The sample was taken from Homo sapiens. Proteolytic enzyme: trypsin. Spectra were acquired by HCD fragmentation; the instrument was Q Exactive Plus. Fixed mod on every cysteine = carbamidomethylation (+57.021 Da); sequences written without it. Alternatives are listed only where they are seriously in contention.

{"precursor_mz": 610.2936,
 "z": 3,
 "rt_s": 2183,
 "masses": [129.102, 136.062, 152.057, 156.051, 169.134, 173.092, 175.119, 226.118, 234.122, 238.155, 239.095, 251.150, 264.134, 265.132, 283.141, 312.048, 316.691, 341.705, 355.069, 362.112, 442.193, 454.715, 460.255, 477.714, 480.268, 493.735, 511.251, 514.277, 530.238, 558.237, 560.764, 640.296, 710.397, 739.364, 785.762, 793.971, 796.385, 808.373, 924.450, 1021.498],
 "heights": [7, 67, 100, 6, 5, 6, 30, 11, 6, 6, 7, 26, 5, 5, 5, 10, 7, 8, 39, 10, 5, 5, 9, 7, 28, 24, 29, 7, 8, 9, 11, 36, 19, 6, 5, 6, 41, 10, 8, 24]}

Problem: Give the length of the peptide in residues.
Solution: A total of 16 residues.

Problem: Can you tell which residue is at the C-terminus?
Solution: Arginine, symbol R.

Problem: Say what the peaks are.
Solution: {"175.12": "y1", "480.27": "y4", "640.30": "y5", "739.36": "y6", "796.39": "y7", "924.45": "y8", "1021.50": "y9", "511.25": "y9^2", "251.15": "b2", "808.37": "b7", "514.28": "b5-H3PO4", "710.40": "b7-H3PO4", "283.14": "int. PQG", "362.11": "int. PPS[+79.9663]"}

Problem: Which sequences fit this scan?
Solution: LHPPS[+79.9663]PVPQGVCPAHR
How sure: secure, 99%

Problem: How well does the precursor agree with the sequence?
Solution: The mass error is -0.8 ppm, as the calculated m/z is 610.2941.

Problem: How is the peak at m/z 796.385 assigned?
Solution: m/z: 796.385 | Ion: y7 | Description: the last 7 residues (GVCPAHR), charge 1+

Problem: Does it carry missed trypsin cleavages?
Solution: Zero missed sites.